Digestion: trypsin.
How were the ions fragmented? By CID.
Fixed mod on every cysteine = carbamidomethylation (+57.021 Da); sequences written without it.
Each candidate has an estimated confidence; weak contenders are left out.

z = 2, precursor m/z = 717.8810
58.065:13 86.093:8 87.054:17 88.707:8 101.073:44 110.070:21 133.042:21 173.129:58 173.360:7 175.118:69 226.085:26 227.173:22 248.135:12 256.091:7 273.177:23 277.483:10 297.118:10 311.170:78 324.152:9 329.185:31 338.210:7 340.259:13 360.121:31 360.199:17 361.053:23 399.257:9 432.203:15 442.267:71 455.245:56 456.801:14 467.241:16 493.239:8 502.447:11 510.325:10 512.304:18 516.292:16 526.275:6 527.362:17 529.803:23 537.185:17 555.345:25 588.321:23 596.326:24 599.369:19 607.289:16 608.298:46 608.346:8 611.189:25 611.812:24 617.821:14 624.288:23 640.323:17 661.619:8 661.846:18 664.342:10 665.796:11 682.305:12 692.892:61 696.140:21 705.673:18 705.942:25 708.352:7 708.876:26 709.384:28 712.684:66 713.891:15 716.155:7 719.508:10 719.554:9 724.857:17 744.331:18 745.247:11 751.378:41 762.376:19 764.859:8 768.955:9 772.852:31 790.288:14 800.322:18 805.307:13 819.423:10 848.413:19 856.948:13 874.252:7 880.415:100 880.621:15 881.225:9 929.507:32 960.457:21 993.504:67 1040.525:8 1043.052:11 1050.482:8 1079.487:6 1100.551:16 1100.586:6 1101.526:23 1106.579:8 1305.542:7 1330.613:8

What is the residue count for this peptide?
Residue count: 12.

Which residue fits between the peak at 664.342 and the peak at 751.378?
The separation is 87.036, consistent with serine (S) at residue mass 87.032.

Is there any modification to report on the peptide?
Yes: oxidation on M9.

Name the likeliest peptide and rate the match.
LSQLLESTM(ox)QIR
Match confidence: 99%
Lower-ranked matches: nothing close

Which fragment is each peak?
y1 175.118; y5 664.342; y6 751.378; y7 880.415; y8 993.504; y9 1106.579; y10++ 617.821; b3 329.185; b4 442.267; b5 555.345; y7-NH3++ 432.203; y8-CH4SO 929.507; b3-H2O 311.170; a2 173.129; precursor-H2O++ 708.876; precursor-NH3++ 709.384